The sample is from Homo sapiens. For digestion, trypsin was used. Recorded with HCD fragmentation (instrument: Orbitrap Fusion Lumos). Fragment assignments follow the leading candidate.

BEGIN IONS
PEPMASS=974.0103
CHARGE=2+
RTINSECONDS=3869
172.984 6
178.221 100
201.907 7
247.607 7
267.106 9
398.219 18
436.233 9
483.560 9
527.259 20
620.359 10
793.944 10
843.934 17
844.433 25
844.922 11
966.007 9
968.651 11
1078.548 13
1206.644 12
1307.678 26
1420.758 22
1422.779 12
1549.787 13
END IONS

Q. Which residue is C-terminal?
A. Residue: arginine (R).

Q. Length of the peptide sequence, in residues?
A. Peptide length = 15 residues.

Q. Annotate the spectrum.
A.
* 436.23 = y3
* 620.36 = y5
* 1078.55 = y8
* 1206.64 = y9
* 1307.68 = y10
* 1420.76 = y11
* 1549.79 = y12
* 843.93 = y13²⁺
* 398.22 = b3
* 527.26 = b4
* 844.43 = y13²⁺ iso1

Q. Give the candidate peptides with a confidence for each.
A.
1. IFHELTQTDK(gg)ALFNR	99%

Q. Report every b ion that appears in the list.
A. b3 and b4.

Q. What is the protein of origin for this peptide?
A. C-1-tetrahydrofolate synthase, cytoplasmic (MTHFD1, P11586), residues 464 to 478.

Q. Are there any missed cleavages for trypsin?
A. Count: 0.